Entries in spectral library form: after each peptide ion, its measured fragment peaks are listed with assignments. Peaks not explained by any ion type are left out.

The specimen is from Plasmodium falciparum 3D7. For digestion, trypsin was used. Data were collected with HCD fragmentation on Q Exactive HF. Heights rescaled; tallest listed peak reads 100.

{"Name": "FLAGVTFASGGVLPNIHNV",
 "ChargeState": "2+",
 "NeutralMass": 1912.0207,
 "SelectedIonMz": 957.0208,
 "mz_values": [693.366, 369.186, 233.165, 261.159, 462.247, 325.185, 576.286, 806.450, 1106.582, 676.346, 228.134, 389.219, 240.134, 1425.724, 419.228, 242.150, 589.325, 365.192, 329.183, 320.161, 232.130, 332.195, 258.144],
 "intensity_values": [100, 71, 61, 47, 45, 32, 31, 26, 25, 21, 20, 16, 16, 15, 13, 13, 13, 12, 12, 11, 11, 11, 11],
 "ion": ["y6", "y3", "a2", "b2", "internal-PNIH", "internal-LPN", "internal-PNIHN", "y7", "y11", "y6-NH3", "internal-AGV", "b4", "internal-GVT-H2O", "y14", "internal-VTFA", "internal-LAG", "b6", "internal-NIH", "internal-AGVT", "internal-TFA", "y2", "b3", "internal-GVT"]}
P(correct): 99%

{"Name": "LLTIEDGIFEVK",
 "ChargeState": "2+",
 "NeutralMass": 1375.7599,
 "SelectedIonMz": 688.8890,
 "mz_values": [199.181, 187.144, 227.176, 120.081, 215.140, 147.113, 522.292, 936.468, 310.212, 129.102, 246.182, 692.399, 277.118, 130.087, 197.129, 1150.589, 328.222, 807.423, 357.213, 375.223, 415.183, 102.055, 302.097, 243.134, 286.141, 918.465, 1049.549, 376.186, 390.201],
 "intensity_values": [100, 75, 46, 36, 34, 30, 29, 28, 25, 22, 22, 21, 20, 17, 16, 14, 13, 13, 12, 11, 10, 10, 9, 8, 8, 7, 7, 6, 5],
 "ion": ["a2", "internal-LT-CO", "b2", "immonium F", "internal-LT", "y1", "y4", "y8", "b3-H2O", "y1-H2O", "y2", "y6", "internal-FE", "y1-NH3", "internal-LT-H2O", "y10", "b3", "y7", "y3-H2O", "y3", "internal-IEDG", "immonium E", "internal-EDG", "internal-IE", "internal-DGI", "y8-H2O", "y9", "internal-FEV", "internal-IFE"]}
P(correct): 85%
Competing matches: LLTLEDGIFEVK [5%]